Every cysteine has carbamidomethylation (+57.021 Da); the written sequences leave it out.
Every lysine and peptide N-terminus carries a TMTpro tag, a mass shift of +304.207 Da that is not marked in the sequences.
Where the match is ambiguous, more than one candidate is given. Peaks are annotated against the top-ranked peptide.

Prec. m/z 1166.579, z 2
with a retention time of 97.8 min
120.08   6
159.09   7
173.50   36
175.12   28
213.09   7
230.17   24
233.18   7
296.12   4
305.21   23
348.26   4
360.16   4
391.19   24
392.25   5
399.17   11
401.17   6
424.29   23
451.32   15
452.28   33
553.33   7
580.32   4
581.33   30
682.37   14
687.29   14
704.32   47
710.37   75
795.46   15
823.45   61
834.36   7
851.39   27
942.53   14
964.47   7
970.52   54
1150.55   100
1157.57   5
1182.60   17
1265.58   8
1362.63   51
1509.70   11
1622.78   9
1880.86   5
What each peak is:
120.08  F immonium
159.09  W immonium
175.12  y1
213.09  int(PD)
305.21  whole tag
360.16  int(FPD)
391.19  y3
399.17  int(PDW)
401.17  int(PSES)
424.29  a1
452.28  b1
553.33  a2
581.33  b2
682.37  a3
687.29  y6-NH3
704.32  y6
710.37  b3
795.46  a4
823.45  b4
834.36  y7-NH3
851.39  y7
942.53  a5
964.47  y8
970.52  b5
1150.55  y9
1157.57  parent-H2O 2+
1182.60  b7
1265.58  y10
1362.63  y11
1509.70  y12
1622.78  y13
1880.86  y15
Putative IDs:
1. FEELFPDWIFPSESER [near certain]
Modifications: only the fixed ones | Formula: C104[13C]7H155N21[15N]2O32 | Calculated monoisotopic mass: 2331.1384 Da | Matched intensity: 88% | Backbone bonds with an ion: 12 of 15 | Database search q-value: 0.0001 | Observed mass: 2331.143 Da | Residues the ladder does not order: P11-E13, S14-E15

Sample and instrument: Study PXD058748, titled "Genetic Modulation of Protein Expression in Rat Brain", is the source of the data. Taxon: Rattus norvegicus. The protease used was trypsin. Fragmentation by HCD; spectra measured on Orbitrap Fusion.